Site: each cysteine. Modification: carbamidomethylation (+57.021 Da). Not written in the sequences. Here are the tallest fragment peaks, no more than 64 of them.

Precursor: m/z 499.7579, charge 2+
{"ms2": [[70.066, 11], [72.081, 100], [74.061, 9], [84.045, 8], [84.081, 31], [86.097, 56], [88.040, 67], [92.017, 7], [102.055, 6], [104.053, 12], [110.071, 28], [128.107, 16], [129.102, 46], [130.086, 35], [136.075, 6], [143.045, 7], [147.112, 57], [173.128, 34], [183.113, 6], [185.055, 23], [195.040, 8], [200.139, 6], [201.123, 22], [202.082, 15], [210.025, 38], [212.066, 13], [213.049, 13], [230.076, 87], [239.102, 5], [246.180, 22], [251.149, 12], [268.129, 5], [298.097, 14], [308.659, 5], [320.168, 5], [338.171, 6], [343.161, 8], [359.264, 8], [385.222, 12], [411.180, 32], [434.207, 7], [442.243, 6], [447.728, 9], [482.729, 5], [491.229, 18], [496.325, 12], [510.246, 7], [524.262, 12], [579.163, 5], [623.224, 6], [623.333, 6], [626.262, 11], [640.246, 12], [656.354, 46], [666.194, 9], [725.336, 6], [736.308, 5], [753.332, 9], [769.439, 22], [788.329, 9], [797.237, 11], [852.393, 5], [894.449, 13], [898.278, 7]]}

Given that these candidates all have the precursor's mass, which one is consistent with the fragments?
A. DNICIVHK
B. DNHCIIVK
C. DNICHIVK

C, DNICHIVK.

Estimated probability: 0.99
Matched peaks:
immonium V	72.081
immonium K-17	84.081
immonium L/I	86.097
a_1	88.040
immonium H	110.071
y_1-18	129.102
y_1-17	130.086
y_1	147.112
a_2	202.082
b_2-18	212.066
b_2-17	213.049
b_2	230.076
y_2	246.180
internal HI	251.149
internal CH	298.097
y_5-17^2	320.168
b_3	343.161
y_3	359.264
y_6^2	385.222
internal ICH	411.180
y_7^2	442.243
y_4	496.325
internal CHIV	510.246
internal ICHI	524.262
b_5-17	623.224
b_5	640.246
y_5	656.354
a_6	725.336
b_6-17	736.308
b_6	753.332
y_6	769.439
b_7	852.393